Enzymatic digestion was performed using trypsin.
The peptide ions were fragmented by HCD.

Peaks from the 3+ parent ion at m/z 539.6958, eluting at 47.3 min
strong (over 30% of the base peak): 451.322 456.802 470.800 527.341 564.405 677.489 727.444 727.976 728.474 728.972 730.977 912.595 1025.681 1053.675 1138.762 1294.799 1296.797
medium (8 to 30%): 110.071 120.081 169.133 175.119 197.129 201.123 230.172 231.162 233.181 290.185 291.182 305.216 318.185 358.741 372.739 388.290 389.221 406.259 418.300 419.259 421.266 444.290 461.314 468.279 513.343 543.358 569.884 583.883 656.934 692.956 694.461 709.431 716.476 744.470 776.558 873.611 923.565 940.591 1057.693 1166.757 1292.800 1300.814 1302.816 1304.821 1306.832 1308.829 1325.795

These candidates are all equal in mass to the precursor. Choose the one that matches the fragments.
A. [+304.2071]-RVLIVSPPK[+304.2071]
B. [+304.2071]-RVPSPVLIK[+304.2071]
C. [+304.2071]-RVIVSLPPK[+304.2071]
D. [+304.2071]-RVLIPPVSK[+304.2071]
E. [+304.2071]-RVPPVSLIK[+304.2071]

Choice B ([+304.2071]-RVPSPVLIK[+304.2071]). Looking at matched b and y ions, we get 6 for A, 17 for B, 6 for C, 6 for D and 12 for E.

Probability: 99%
Annotation: 231.162 [b1++], 305.216 [tag ion], 372.739 [b4++], 421.266 [b5++], 451.322 [y1], 461.314 [b1], 470.800 [b6++], 527.341 [b7++], 543.358 [b2-NH3], 564.405 [y2], 569.884 [y8-H2O++], 583.883 [b8++], 677.489 [y3], 716.476 [a4], 727.444 [b4-NH3], 744.470 [b4], 776.558 [y4], 873.611 [y5], 912.595 [a6], 923.565 [b6-NH3], 940.591 [b6], 1025.681 [a7], 1053.675 [b7], 1057.693 [y7], 1138.762 [y8-H2O], 1166.757 [b8]